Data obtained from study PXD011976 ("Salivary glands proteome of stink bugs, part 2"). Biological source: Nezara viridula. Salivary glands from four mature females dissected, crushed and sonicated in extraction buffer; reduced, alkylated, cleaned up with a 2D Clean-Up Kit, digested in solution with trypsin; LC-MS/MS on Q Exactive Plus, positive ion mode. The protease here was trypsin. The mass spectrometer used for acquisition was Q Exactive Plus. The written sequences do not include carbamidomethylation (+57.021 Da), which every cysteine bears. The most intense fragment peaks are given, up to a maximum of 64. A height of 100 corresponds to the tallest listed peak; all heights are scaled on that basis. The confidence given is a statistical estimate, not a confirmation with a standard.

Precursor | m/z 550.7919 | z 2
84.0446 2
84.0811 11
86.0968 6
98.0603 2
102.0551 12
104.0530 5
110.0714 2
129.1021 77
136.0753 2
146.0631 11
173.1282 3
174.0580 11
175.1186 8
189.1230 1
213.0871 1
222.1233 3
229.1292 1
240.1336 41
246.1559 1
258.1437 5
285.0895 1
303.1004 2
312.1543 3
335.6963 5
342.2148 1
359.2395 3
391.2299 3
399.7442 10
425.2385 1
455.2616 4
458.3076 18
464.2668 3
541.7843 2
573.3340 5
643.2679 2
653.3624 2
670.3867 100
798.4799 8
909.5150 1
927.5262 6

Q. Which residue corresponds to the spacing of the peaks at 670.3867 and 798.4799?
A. Taking the difference yields 128.0932, in agreement with lysine (K), residue mass 128.0950.

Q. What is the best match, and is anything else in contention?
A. [Acetyl]-MEKPDVLAR (99%)

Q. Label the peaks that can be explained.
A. 670.3867 -> y6 | 240.1336 -> EK-H2O internal | 458.3076 -> y4 | 102.0551 -> immonium E | 84.0811 -> immonium K-NH3 | 146.0631 -> a1 | 174.0580 -> b1 | 399.7442 -> y7++ | 175.1186 -> y1 | 798.4799 -> y7 | 86.0968 -> immonium L/I | 927.5262 -> y8 | 573.3340 -> y5 | 258.1437 -> EK internal | 335.6963 -> y6++ | 104.0530 -> immonium M | 455.2616 -> y8-H2O++ | 359.2395 -> y3 | 464.2668 -> y8++ | 391.2299 -> y7-NH3++ | 312.1543 -> PDV internal | 541.7843 -> precursor-H2O++ | 84.0446 -> immonium E-H2O | 653.3624 -> y6-NH3 | 303.1004 -> b2 | 643.2679 -> b5 | 246.1559 -> y2 | 213.0871 -> PD internal | 425.2385 -> PDVL internal | 229.1292 -> y2-NH3 | 909.5150 -> y8-H2O | 285.0895 -> b2-H2O | 342.2148 -> y3-NH3